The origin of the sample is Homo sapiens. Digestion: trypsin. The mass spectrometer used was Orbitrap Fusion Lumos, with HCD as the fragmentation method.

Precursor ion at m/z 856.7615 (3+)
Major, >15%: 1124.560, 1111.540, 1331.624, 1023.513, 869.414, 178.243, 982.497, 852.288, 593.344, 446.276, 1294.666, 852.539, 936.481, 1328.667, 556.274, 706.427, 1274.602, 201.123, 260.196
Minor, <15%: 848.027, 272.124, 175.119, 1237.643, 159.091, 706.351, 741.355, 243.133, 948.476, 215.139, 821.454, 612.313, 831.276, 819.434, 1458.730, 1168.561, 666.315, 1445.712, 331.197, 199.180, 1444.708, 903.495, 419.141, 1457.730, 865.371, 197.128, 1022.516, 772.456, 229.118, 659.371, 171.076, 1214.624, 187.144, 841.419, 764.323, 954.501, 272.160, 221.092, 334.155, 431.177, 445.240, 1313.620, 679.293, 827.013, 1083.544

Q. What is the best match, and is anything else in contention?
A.
- YPTHIEGALEYGITSDDIFWLK, 99%

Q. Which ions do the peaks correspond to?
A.
Imm-W	159.091
internal-IT-CO	187.144
internal-IT-H2O	197.128
internal-DI-CO	201.123
internal-IT	215.139
internal-YG	221.092
internal-DI	229.118
internal-IE	243.133
y2	260.196
internal-GIT	272.160
internal-FW	334.155
internal-TSDD	419.141
internal-SDDI	431.177
y3	446.276
b10 2+	556.274
y4	593.344
b5	612.313
b12 2+	666.315
y5	706.427
b6	741.355
y6	821.454
y14-H2O 2+	841.419
b8	869.414
y7	936.481
a9	954.501
b9	982.497
y8	1023.513
a10	1083.544
b10	1111.540
y9	1124.560
y10	1237.643
b11	1274.602
y11	1294.666
b12-H2O	1313.620
b12	1331.624
b13	1444.708
b13 isotope	1445.712
y12	1457.730
y12 isotope	1458.730

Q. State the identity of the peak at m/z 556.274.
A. m/z: 556.274 | Ion: b10 2+ | Description: the first 10 residues (YPTHIEGALE), charge 2+

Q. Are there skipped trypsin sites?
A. Count: 0.

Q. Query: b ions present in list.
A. b5, b6, b8, b9, b10, b11, b12 and b13.

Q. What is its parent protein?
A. Thioredoxin reductase 2, mitochondrial (TXNRD2, Q9NNW7), residues 194 to 215.